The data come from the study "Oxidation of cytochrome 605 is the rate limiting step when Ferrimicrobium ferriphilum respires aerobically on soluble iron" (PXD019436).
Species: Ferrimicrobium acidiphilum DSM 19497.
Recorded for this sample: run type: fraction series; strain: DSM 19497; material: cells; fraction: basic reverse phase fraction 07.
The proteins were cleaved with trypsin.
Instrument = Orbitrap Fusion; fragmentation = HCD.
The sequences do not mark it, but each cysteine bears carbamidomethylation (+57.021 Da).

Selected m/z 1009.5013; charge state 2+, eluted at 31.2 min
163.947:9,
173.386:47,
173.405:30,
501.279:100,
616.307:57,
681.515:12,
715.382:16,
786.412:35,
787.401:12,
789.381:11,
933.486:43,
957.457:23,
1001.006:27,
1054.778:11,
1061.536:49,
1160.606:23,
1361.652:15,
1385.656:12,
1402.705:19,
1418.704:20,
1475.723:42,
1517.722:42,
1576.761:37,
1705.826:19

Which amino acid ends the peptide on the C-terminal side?
Arginine (R).

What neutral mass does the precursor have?
Applying (m/z − 1.00728) × 2 yields 2016.988 Da.

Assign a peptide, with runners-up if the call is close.
GVGVETGGSNVQFAVDPATGR
Est. probability: 99%

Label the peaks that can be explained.
501.279 (y5), 616.307 (y6), 715.382 (y7), 786.412 (y8), 933.486 (y9), 957.457 (b11), 1001.006 (parent-NH3++), 1061.536 (y10), 1160.606 (y11), 1385.656 (b15-NH3), 1402.705 (b15), 1418.704 (y14), 1475.723 (y15), 1517.722 (b16), 1576.761 (y16), 1705.826 (y17)

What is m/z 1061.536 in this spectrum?
The annotation at m/z 1061.536 is y10, which stands for the last 10 residues (QFAVDPATGR), charge 1+.

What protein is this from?
Carbamoyl phosphate synthase large chain (carB, A0A0D8FSU5), residues 276 to 296.